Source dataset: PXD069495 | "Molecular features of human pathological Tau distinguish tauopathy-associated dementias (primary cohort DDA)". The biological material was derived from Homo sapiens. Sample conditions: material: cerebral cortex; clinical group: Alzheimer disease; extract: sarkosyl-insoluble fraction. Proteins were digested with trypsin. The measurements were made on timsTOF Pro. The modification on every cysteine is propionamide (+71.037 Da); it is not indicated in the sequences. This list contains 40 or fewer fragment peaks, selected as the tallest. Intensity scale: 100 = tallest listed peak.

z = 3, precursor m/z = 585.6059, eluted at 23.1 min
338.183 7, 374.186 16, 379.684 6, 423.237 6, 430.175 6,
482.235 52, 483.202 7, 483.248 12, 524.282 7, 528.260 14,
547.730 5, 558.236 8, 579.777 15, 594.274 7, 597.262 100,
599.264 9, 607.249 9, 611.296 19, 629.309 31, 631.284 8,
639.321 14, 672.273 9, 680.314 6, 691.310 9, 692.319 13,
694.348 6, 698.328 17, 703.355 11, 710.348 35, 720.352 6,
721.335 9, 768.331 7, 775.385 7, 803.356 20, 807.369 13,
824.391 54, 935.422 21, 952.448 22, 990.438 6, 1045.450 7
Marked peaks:
mz,ion
338.183,y2+
374.186,b3+
430.175,int PGTC
482.235,y4+
528.260,b5+
558.236,int PGTCQ
579.777,b10++
597.262,y5+
611.296,b6-H2O+
629.309,b6+
691.310,y12++
710.348,y6+
803.356,b7+
807.369,y7-NH3+
824.391,y7+
935.422,y8-NH3+
952.448,y8+
1045.450,b9+
Plausible peptides:
#1 KCAPGTCQNLDGSYR (prob. 0.99)
PTMs: only the fixed ones
Formula: C71H115N23O25S2
Calculated mass: 1753.7876 Da
Explained intensity: 71%
Cleavages seen: 9 of 14
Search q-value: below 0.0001
From protein: Fibrillin-1 (FBN1, P35555)
Residues: 1983-1997
Neutral mass: 1753.796 Da